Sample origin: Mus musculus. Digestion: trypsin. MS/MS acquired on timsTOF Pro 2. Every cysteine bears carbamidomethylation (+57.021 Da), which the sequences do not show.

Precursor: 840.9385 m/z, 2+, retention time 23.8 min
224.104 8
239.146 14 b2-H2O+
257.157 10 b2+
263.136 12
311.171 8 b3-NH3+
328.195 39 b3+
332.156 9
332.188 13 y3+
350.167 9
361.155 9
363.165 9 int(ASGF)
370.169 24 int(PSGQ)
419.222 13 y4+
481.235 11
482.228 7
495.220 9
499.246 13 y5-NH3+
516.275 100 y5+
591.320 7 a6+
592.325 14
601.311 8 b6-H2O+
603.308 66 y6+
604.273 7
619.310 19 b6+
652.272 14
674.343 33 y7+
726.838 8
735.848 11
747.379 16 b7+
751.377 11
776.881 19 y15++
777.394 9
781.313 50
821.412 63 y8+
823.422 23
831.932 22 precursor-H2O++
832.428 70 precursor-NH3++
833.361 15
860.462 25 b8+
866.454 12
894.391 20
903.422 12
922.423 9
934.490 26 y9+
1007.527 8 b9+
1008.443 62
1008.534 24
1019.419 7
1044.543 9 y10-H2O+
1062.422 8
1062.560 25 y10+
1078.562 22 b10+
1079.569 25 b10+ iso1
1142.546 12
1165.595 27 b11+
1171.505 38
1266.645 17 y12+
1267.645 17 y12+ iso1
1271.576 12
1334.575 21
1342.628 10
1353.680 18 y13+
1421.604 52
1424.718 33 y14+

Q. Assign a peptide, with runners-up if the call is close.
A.
1) KQASGFQLFASPSGQK - confident, 99%

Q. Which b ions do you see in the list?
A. b2, b3, b6, b7, b8, b9, b10 and b11.